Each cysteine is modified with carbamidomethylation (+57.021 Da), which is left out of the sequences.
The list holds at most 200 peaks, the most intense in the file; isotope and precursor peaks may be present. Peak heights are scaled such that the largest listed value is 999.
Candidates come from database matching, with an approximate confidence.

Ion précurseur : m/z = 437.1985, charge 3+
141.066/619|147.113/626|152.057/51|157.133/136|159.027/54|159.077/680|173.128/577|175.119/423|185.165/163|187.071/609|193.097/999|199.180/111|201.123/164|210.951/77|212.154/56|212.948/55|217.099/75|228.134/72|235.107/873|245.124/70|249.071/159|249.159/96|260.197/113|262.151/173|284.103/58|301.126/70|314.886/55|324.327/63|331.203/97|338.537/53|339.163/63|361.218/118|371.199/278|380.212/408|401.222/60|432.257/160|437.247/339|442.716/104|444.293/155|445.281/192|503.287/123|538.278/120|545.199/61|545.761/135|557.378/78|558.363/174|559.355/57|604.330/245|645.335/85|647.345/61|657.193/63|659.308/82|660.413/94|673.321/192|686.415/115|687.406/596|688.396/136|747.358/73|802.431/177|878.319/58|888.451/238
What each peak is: 175.119 -> y1 | 262.151 -> y2 | 361.218 -> y3 | 432.257 -> y4 | 503.287 -> y5 | 747.358 -> y7 | 442.716 -> y8^2+ | 878.319 -> b7 | 245.124 -> y2-NH3 | 235.107 -> a2
Match: DFYHEN(deam)AAVSR
Probability: 90%
Modified residues: deamidation on N6 | Error: +0.1 ppm | Share of listed intensity explained: 18% | Protein: RNA helicase (ddx-17, Q9XUW5) | Taxon: Caenorhabditis elegans | Neutral mass: 1308.574 Da | Stretches of unproven order: D1-Y3, E5-N6

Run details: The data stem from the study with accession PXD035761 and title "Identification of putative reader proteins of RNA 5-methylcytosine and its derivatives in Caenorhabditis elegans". Sample from Caenorhabditis elegans. The sample: material: whole worm lysate, RNA bait pulldown; time: gravid adult; medium: NGM plates with E. coli HB101. The sample was digested using trypsin. The experiment used Q Exactive as its mass spectrometer. Where isotope peaks gave a fragment's charge, it was converted to its singly charged m/z.